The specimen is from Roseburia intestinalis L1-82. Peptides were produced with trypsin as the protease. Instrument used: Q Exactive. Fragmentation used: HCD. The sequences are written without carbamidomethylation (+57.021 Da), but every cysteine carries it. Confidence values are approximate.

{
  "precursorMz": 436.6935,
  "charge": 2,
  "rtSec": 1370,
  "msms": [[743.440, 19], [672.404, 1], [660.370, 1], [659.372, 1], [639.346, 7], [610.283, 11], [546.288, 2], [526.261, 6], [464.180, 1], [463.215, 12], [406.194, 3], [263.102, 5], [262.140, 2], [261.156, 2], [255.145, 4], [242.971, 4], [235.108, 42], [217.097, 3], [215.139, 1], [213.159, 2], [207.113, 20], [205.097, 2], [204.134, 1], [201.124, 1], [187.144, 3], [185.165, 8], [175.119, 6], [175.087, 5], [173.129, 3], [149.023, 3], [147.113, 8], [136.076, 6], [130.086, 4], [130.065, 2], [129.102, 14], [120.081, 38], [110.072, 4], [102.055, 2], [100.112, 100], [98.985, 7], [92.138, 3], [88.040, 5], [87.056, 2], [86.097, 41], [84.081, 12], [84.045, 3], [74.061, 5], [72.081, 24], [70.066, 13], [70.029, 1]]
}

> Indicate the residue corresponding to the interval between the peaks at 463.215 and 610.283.
Subtraction gives 147.068, which matches the residue mass of phenylalanine (F) (147.068).

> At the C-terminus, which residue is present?
Lysine (K)

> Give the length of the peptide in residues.
It contains 8 residues.

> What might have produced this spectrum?
DFFGGSDK
Confidence in the match: 99%

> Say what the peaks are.
immonium K-NH3 84.081 | a1 88.040 | immonium F 120.081 | y1-H2O 129.102 | y1-NH3 130.086 | y1 147.113 | a2 235.108 | y2 262.140 | b2 263.102 | y4 406.194 | y5 463.215 | y6 610.283

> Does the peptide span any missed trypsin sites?
It has none.

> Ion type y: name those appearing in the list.
y1, y2, y4, y5 and y6.

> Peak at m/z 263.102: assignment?
What appears at m/z 263.102 is b2, namely the first 2 residues (DF), charge 1+.

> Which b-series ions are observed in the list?
b2.